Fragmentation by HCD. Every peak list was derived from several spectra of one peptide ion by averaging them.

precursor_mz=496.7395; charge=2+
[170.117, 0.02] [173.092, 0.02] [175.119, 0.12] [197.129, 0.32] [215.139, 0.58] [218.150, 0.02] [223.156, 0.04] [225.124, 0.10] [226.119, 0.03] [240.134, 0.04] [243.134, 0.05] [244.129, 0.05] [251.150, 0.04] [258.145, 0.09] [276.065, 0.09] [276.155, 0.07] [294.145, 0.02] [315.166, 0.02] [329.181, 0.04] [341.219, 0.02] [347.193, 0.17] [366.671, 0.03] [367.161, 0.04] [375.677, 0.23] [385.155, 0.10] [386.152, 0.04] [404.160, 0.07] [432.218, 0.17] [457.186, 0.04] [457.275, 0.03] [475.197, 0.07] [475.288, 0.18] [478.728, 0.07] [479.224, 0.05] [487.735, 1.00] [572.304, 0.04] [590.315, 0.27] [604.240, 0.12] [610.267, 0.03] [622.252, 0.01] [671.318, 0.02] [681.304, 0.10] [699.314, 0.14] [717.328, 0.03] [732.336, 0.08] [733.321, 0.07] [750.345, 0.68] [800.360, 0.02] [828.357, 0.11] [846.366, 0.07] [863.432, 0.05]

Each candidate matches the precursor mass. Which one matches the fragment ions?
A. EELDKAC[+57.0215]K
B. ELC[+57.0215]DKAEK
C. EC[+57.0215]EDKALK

Answer: B (ELC[+57.0215]DKAEK).

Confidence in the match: high, 99%
Ions assigned: 215.139 a(2), 225.124 b(2)-H2O, 243.134 b(2), 244.129 int(DK), 258.145 y(2)-H2O, 276.065 int(C[+57.0215]D), 276.155 y(2), 315.166 int(DKA), 329.181 y(3)-H2O, 347.193 y(3), 366.671 y(6)-H2O++, 367.161 y(6)-NH3++, 375.677 y(6)++, 385.155 b(3)-H2O, 386.152 b(3)-H2O M+1, 404.160 int(C[+57.0215]DK), 432.218 y(7)++, 457.275 y(4)-H2O, 475.197 int(C[+57.0215]DKA), 475.288 y(4), 487.735 parent-H2O++, 572.304 y(5)-H2O, 590.315 y(5), 699.314 b(6)-H2O, 717.328 b(6), 732.336 y(6)-H2O, 733.321 y(6)-NH3, 750.345 y(6), 828.357 b(7)-H2O, 846.366 b(7), 863.432 y(7)